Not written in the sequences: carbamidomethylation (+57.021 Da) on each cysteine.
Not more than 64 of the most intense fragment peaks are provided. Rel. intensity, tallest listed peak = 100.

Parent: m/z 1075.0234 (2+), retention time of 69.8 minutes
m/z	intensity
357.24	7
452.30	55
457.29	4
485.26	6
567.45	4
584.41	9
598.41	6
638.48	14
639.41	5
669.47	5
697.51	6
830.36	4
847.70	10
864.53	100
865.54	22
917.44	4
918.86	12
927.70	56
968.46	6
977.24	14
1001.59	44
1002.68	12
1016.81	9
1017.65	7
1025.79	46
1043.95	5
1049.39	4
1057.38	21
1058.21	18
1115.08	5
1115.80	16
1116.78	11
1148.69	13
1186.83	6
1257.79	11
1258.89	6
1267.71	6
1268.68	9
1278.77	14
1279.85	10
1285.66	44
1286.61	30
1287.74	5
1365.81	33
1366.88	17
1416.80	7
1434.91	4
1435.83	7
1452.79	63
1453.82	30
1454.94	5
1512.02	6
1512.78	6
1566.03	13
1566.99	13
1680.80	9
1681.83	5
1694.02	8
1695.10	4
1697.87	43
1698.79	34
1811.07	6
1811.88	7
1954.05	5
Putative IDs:
* VPVCGAISSYNHPEADIGPR[+10.0083] | very strong
Mods: a heavy SILAC label on R20
Calculated mass: 2148.0298 Da
Error: +1.2 ppm
Share of listed intensity explained: 85%
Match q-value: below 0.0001
From protein: Uncharacterized protein (NWMN_2091, A0A0H3KI57)
Position in protein: 239-258
Species: Staphylococcus aureus
Precursor neutral mass: 2148.032 Da
Residues whose order the peaks leave open: G5-A6, P13-E14, G18-R20
Labelled peaks: y4 at 452.30 | a5 at 485.26 | y5 at 567.45 | b6 at 584.41 | y6 at 638.48 | y6 13C at 639.41 | a7 at 669.47 | b7 at 697.51 | y16^2 at 847.70 | y8 at 864.53 | y8 13C at 865.54 | y17^2 at 927.70 | y18^2 at 977.24 | y9 at 1001.59 | y9 13C at 1002.68 | y19-18^2 at 1016.81 | y19^2 at 1025.79 | y10 at 1115.80 | y10 13C at 1116.78 | b11 at 1148.69 | a12 at 1257.79 | b12-18 at 1267.71 | b12-17 at 1268.68 | y11 at 1278.77 | y11 13C at 1279.85 | b12 at 1285.66 | b12 13C at 1286.61 | y12 at 1365.81 | y12 13C at 1366.88 | y13-18 at 1434.91 | y13-17 at 1435.83 | y13 at 1452.79 | y13 13C at 1453.82 | y14 at 1566.03 | y14 13C at 1566.99 | b16-17 at 1680.80 | b16-17 13C at 1681.83 | y16 at 1694.02 | y16 13C at 1695.10 | b16 at 1697.87 | b16 13C at 1698.79 | b17 at 1811.07 | b17 13C at 1811.88

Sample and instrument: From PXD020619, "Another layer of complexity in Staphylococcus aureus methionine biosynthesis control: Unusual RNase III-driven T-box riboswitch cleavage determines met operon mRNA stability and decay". The sample originates from Staphylococcus aureus subsp. aureus str. Newman. Proteins were digested with trypsin. Spectra were acquired by CID fragmentation. Fragment masses are of low resolution, good to about 0.5 m/z.